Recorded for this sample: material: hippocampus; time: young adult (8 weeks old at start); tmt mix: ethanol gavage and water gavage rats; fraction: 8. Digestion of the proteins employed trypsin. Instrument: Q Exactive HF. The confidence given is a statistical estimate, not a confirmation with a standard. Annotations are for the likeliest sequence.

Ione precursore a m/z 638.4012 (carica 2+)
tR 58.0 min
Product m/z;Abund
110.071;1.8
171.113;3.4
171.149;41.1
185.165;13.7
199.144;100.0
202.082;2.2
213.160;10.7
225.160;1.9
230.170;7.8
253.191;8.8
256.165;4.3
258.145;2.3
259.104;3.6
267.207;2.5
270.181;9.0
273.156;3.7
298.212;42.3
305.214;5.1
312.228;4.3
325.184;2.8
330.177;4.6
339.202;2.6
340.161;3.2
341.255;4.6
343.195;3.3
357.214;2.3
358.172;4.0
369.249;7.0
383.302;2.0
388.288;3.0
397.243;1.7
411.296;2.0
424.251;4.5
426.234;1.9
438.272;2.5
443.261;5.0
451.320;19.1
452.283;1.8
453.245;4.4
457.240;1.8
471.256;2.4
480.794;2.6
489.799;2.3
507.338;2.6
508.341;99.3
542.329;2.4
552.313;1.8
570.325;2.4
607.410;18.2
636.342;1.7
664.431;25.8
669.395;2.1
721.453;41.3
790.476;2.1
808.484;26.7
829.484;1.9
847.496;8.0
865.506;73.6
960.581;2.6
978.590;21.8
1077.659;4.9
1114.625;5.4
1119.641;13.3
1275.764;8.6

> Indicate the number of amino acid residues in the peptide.
Length: 11 residues.

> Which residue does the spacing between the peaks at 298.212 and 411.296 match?
Gap: 113.084 | Match: leucine or isoleucine (L/I) | Residue mass: 113.084

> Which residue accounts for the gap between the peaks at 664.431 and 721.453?
The step is 57.022; glycine (G) has residue mass 57.021 and matches it.

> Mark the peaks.
171.113 int(LG)
171.149 a2
185.165 int(VL-CO)
199.144 b2
202.082 int(GSG)
213.160 int(VL)
258.145 int(LGS)
259.104 int(GSGG)
270.181 int(VLG)
298.212 b3
305.214 whole tag
312.228 int(VVL)
357.214 int(VLGS)
369.249 int(VVLG)
383.302 a4
411.296 b4
424.251 y7-H2O++
451.320 y1
480.794 y8-H2O++
489.799 y8++
508.341 y2
607.410 y3
664.431 y4
669.395 b8
721.453 y5
790.476 y6-H2O
808.484 y6
847.496 y7-H2O
865.506 y7
960.581 y8-H2O
978.590 y8
1077.659 y9

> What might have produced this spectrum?
VVVLGSGGVGK(+304.21) - 99%

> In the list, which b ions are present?
b2, b3, b4 and b8.

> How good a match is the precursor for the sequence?
Expected m/z 638.4014; deviation -0.3 ppm.

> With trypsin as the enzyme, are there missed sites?
Missed cleavages: none.

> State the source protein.
Ras-related protein Rap-2b (Rap2b, P61227), residues 6 to 16 (other genes whose proteins hold it: 2).